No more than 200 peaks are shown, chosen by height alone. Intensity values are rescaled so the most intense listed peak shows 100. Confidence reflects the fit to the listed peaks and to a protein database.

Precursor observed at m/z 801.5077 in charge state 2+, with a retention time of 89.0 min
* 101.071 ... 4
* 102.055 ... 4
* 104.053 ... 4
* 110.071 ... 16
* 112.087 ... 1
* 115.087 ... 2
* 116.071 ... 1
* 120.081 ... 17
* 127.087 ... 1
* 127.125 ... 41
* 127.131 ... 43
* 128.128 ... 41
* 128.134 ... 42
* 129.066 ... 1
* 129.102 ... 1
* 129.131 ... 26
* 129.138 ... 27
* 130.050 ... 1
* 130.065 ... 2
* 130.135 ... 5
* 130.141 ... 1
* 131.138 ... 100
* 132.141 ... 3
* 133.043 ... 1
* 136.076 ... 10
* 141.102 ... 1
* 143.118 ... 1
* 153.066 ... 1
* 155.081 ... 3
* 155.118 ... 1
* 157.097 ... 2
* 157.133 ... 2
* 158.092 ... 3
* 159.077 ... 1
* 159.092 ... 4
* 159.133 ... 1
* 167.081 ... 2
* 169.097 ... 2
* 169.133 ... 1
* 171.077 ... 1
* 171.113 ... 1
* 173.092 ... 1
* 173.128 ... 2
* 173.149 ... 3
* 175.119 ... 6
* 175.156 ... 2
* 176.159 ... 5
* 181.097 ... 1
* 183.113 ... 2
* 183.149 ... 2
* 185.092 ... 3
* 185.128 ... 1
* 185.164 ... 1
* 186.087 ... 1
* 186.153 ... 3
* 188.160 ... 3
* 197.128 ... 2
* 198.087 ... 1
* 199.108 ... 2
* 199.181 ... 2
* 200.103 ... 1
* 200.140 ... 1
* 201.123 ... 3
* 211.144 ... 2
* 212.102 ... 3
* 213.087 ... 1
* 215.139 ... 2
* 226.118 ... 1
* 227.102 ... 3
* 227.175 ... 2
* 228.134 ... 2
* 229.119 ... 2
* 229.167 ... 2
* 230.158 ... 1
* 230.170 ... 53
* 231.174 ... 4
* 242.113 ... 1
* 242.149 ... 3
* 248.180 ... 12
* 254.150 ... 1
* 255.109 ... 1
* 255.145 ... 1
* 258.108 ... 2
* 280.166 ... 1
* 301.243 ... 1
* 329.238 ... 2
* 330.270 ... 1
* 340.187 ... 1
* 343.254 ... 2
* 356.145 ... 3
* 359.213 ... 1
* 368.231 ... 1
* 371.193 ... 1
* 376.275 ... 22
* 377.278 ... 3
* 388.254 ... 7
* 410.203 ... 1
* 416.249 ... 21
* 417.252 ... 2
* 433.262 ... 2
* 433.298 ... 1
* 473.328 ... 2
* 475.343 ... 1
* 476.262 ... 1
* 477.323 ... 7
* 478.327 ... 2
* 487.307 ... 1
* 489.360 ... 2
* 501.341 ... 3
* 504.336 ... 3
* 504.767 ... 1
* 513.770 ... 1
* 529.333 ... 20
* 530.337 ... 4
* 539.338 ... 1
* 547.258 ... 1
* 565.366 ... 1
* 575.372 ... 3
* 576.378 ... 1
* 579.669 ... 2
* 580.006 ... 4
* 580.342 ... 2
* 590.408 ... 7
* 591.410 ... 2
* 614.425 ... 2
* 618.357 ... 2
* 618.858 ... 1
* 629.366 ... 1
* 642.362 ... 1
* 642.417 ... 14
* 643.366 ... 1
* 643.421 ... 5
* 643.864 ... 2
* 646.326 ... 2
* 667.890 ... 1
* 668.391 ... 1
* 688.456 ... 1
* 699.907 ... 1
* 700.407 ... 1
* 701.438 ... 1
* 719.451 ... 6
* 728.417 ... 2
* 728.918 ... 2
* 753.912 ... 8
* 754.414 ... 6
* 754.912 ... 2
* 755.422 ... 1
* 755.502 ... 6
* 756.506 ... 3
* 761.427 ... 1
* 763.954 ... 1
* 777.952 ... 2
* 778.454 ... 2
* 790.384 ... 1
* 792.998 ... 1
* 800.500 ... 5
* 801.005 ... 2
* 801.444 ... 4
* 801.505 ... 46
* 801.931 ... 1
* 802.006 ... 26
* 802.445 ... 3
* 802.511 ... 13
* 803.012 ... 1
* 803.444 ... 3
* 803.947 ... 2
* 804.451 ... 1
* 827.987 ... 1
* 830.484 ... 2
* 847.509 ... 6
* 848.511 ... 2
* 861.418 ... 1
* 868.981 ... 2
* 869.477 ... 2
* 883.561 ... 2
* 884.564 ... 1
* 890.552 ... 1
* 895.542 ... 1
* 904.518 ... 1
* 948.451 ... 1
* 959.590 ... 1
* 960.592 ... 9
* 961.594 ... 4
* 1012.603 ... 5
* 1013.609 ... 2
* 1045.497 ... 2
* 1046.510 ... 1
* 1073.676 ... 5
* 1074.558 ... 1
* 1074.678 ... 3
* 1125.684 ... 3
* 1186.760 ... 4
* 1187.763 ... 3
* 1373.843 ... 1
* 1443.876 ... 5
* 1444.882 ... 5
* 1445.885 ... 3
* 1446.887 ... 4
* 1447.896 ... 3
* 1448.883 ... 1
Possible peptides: {"[TMT6plex]-WLILQELTK[TMT6plex]": "firm, 99%"}
Modified residues: a TMT 6/10/11-plex tag on the N-terminus and a TMT 6/10/11-plex tag on K9; Formula: C71[13C]8H130N14[15N]2O18; Monoisotopic mass: 1600.9958 Da; Precursor error: +3.1 ppm; Matched intensity: 68%; Bond coverage: 8 of 8; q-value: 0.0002; Order not fixed by the main ion series: none
Peaks accounted for: 101.071 imm(Q), 102.055 imm(E), 127.125 reporter ion, 127.131 reporter ion, 128.128 reporter ion, 128.134 reporter ion, 129.131 reporter ion, 129.138 reporter ion, 130.135 reporter ion, 130.141 reporter ion, 131.138 reporter ion, 132.141 reporter ion isotope, 159.092 imm(W), 230.170 whole tag, 231.174 whole tag isotope, 371.193 LQE internal, 376.275 y1, 377.278 y1 isotope, 388.254 a1, 416.249 b1, 417.252 b1 isotope, 477.323 y2, 478.327 y2 isotope, 501.341 a2, 529.333 b2, 530.337 b2 isotope, 590.408 y3, 591.410 y3 isotope, 614.425 a3, 642.417 b3, 643.421 b3 isotope, 701.438 y4-H2O, 719.451 y4, 755.502 b4, 756.506 b4 isotope, 792.998 p-NH3 2+, 801.505 p 2+, 802.006 p 2+ isotope, 802.511 p 2+ 2nd isotope, 803.012 p 2+ 3rd isotope, 830.484 y5-NH3, 847.509 y5, 848.511 y5 isotope, 883.561 b5, 884.564 b5 isotope, 960.592 y6, 961.594 y6 isotope, 1012.603 b6, 1013.609 b6 isotope, 1073.676 y7, 1074.678 y7 isotope, 1125.684 b7, 1186.760 y8, 1187.763 y8 isotope

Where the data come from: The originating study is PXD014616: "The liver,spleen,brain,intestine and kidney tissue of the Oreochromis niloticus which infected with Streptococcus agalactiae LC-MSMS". The sample was obtained from Oreochromis niloticus niloticus. The digest was prepared with trypsin. Fragmentation by HCD; spectra measured on Q Exactive.